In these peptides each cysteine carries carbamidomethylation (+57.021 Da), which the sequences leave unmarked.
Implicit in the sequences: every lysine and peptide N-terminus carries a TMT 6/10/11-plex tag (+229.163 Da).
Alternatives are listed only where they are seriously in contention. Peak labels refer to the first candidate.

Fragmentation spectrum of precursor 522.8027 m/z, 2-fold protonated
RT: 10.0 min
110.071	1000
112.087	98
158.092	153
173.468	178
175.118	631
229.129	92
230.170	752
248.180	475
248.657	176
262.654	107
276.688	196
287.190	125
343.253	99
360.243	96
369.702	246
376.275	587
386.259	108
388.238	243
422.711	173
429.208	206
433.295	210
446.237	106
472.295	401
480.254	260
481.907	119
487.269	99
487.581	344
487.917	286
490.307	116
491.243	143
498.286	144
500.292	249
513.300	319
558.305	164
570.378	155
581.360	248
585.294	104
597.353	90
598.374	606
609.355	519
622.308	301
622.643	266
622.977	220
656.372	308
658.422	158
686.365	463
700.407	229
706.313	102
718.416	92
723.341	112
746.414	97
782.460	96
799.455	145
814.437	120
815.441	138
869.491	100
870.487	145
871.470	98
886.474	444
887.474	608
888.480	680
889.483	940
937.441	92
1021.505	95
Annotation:
175.12 y1+
700.41 y7+
487.27 b3+
558.31 b4+
686.37 b5+
799.46 b6+
870.49 b7+
158.09 y1-NH3+
229.13 y2-NH3+
388.24 a2+
112.09 immonium R-NH3
230.17 tag ion
Peptide: DAAAQIAR, probable
Mass error: -1.7 ppm
Matched intensity: 20%
Cleavages seen: 6 of 7

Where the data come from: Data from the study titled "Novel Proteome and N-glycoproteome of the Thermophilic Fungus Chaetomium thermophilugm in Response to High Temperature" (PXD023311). This one is from Thermochaetoides thermophila. Experimental condition: strain: CGMCC 3.17990; material: mycelium; medium: CCM medium; time: 3 days growth; temperature: 30, 50 and 55 °C mixed in one TMT set; fraction: 14. The protease here was trypsin. Fragmentation was carried out by HCD, with Q Exactive Plus as the instrument.